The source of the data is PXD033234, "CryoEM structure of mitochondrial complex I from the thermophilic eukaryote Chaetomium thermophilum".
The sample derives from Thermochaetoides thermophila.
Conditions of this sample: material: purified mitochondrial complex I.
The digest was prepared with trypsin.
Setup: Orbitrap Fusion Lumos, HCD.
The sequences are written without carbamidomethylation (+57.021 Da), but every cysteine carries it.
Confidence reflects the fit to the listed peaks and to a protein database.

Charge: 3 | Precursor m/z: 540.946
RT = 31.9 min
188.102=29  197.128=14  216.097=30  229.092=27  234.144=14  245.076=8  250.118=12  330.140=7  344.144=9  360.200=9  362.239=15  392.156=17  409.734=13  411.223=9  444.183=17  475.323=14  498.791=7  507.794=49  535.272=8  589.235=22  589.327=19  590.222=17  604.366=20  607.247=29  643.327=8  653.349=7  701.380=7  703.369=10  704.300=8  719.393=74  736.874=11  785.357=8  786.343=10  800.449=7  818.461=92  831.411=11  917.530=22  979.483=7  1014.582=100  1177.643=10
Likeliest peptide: NTNNYPVVDELKSK
Match confidence: 99%
Runners-up: -
Modified residues: none; Calculated monoisotopic mass: 1619.8155 Da; Intensity explained: 94%; Bond coverage: 11 of 13; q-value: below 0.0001; From protein: alpha-glucosidase (CTHT_0064960, G0SG42); Position in protein: 487-500; Species: Chaetomium thermophilum; Neutral mass: 1619.816 Da; Order not fixed by the main ion series: N1-T2, S13-K14
Annotation:
234.14	y2
362.24	y3
475.32	y4
604.37	y5
719.39	y6
360.20	y6++
818.46	y7
409.73	y7++
917.53	y8
1014.58	y9
507.79	y9++
1177.64	y10
589.33	y10++
703.37	y12++
216.10	b2
330.14	b3
444.18	b4
607.25	b5
704.30	b6
701.38	y6-H2O
800.45	y7-H2O
498.79	y9-H2O++
589.24	b5-H2O
590.22	b5-NH3
785.36	b7-H2O
786.34	b7-NH3
188.10	a2
535.27	precursor-NH3+++
197.13	internal-PV
229.09	internal-NN
245.08	internal-DE
344.14	internal-VDE
392.16	internal-NNY
411.22	internal-PVVD
653.35	internal-PVVDEL